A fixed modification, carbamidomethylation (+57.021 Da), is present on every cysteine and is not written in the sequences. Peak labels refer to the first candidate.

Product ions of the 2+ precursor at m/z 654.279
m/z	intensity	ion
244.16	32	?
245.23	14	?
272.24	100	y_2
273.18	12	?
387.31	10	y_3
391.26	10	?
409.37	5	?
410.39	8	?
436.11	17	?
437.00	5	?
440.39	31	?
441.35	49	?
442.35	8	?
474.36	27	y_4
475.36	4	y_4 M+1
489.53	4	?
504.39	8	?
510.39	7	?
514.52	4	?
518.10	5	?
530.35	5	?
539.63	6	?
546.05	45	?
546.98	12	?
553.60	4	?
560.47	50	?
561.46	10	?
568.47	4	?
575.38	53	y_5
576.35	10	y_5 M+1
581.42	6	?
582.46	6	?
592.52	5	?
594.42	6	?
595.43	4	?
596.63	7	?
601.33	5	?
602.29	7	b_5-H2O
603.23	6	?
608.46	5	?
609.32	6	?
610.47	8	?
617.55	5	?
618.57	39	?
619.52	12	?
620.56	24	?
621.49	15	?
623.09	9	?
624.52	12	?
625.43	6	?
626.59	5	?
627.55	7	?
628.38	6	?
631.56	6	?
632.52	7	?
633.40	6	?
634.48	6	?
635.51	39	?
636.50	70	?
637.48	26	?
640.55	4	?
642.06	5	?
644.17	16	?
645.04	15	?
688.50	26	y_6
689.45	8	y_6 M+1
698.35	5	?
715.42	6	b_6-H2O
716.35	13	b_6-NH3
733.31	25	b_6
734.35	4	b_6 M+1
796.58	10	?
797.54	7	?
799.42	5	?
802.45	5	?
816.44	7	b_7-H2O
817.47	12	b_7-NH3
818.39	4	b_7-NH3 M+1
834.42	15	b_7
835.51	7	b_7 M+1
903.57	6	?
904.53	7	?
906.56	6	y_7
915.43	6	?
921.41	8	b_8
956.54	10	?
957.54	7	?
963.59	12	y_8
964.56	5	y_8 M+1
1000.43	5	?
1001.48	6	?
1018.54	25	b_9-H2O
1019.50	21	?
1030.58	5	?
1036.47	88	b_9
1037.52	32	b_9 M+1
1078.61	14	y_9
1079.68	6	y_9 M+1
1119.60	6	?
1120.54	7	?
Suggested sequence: DNDGW(diox)LTSDPR - high, 90%
Molecular formula: C53H78N16O23
Theoretical neutral mass: 1306.5426 Da
Explained intensity: 38%
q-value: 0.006
Protein: Fibrinogen beta chain (FGB, P02675)
Protein's organism: Homo sapiens

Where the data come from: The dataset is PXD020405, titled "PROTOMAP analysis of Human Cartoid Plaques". This one is from Homo sapiens. Experimental condition: material: carotid atherosclerotic plaque tissue; clinical group: carotid atherosclerosis; method: SDS-PAGE in-gel tryptic digest, label-free LC-MS/MS; fraction: gel band 10. Protein digestion was performed with trypsin. The fragments were produced by CID. MS2 resolution: low (0.5 m/z tolerance).